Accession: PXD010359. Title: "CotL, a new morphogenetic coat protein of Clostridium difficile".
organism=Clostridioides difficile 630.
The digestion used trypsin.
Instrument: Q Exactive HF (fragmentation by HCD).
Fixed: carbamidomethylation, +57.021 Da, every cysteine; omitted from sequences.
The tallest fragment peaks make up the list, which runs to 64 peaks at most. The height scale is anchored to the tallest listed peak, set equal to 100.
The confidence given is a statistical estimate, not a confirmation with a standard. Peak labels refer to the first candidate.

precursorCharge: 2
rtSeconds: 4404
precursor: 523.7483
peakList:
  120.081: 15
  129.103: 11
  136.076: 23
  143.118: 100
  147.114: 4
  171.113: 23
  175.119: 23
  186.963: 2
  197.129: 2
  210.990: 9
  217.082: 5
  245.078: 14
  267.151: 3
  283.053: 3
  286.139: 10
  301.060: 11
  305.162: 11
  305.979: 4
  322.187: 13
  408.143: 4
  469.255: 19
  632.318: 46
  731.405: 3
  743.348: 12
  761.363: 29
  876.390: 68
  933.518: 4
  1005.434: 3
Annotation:
175.12 → y1 +R
322.19 → y2 +F
469.26 → y3 +F
632.32 → y4 +Y
761.36 → y5 +E
876.39 → y6 +D
171.11 → b2 +GL
286.14 → b3 +D
305.16 → y2-NH3
743.35 → y5-H2O
143.12 → a2
217.08 → internal-DE-CO
245.08 → internal-DE
408.14 → internal-DEY
120.08 → imm(F)
136.08 → imm(Y)
Leading candidate: GLDEYFFR
Reliability: almost certain
Modified residues: none
Formula: C50H67N11O14
Theoretical neutral mass: 1045.4869 Da
Error: -4.6 ppm
Cleavages seen: 6 of 7
Source protein: Threonine-phosphate decarboxylase (CD630_26920, Q183C6)
Residues whose order the peaks leave open: G1-L2